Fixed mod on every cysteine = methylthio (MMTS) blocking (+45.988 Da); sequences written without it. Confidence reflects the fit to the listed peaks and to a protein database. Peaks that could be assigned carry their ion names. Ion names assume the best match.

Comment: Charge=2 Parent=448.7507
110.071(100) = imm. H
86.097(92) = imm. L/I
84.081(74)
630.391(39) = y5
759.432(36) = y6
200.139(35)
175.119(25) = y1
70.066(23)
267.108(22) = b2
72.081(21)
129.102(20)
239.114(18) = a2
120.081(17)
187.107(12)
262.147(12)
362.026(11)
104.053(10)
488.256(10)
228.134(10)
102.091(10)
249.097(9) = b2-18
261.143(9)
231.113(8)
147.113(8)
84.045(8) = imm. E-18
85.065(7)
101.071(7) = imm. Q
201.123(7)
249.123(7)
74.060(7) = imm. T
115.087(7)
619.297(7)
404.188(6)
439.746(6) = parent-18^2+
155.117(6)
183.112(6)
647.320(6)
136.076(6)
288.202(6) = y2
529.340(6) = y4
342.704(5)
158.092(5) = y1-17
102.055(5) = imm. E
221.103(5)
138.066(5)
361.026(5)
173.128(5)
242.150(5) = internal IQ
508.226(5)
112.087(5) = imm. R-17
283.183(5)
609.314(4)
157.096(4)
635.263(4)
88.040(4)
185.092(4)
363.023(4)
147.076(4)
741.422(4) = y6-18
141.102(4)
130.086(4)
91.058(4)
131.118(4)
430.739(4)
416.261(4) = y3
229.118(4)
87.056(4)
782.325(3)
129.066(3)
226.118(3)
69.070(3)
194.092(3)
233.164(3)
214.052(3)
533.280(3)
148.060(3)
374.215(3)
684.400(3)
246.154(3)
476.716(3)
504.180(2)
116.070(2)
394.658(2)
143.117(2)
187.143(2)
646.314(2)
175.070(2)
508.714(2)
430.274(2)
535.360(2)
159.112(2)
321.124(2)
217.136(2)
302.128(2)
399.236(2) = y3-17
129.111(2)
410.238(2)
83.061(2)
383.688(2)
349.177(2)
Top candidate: HETIQLR
How sure: 99%
Molecular formula: C38H65N13O12
Matched intensity: 44%
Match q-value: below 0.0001
Organism: Saccharomyces cerevisiae
Precursor neutral mass: 895.487 Da
Stretches of unproven order: none

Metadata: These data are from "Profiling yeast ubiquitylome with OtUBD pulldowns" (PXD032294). The biological material was derived from Saccharomyces cerevisiae. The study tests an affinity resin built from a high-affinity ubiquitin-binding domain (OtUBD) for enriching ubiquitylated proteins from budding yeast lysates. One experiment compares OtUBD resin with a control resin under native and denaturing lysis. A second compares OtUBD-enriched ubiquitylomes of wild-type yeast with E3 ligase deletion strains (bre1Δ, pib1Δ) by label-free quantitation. Sample conditions: material: whole cell lysate, affinity pulldown eluate; medium: YPD; time: mid-exponential phase. The peptides come from proteins digested with trypsin. Spectrometer: Q Exactive.